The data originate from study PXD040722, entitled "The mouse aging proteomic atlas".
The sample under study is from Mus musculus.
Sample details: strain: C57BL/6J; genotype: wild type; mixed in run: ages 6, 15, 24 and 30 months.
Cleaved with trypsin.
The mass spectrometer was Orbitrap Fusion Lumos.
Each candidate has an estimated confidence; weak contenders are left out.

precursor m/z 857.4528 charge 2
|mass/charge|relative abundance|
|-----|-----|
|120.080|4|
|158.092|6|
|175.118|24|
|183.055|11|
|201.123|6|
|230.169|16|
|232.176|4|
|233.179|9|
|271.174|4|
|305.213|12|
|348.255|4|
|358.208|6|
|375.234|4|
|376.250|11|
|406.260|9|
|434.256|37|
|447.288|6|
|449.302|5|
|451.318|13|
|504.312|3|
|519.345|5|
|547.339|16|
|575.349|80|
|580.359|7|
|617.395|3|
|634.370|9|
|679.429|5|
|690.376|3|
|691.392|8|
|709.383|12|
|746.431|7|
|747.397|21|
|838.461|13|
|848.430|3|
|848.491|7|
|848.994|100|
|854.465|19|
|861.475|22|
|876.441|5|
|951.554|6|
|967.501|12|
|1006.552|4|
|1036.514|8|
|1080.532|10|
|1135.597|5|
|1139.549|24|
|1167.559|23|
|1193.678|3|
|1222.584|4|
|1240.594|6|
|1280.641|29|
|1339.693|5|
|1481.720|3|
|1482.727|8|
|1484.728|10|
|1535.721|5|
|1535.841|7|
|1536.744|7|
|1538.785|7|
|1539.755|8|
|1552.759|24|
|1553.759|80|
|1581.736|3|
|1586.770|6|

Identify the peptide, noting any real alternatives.
(+304.21)-EISGFEGDTVSLR, probability 99%

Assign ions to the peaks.
y5 = 575.349 | b1 = 434.256 | y12 = 1280.641 | y1 = 175.118 | b8 = 1139.549 | y11 = 1167.559 | y7 = 747.397 | b2 = 547.339 | b5 = 838.461 | b6 = 967.501 | tag ion = 305.213 | y10 = 1080.532 | a1 = 406.260 | b3 = 634.370 | b4 = 691.392 | b9 = 1240.594 | y3-NH3 = 358.208 | y1-NH3 = 158.092 | internal IS = 201.123 | a2 = 519.345 | y8 = 876.441 | b9-H2O = 1222.584 | F immonium = 120.080 | y3 = 375.234 | y2-NH3 = 271.174 | y6 = 690.376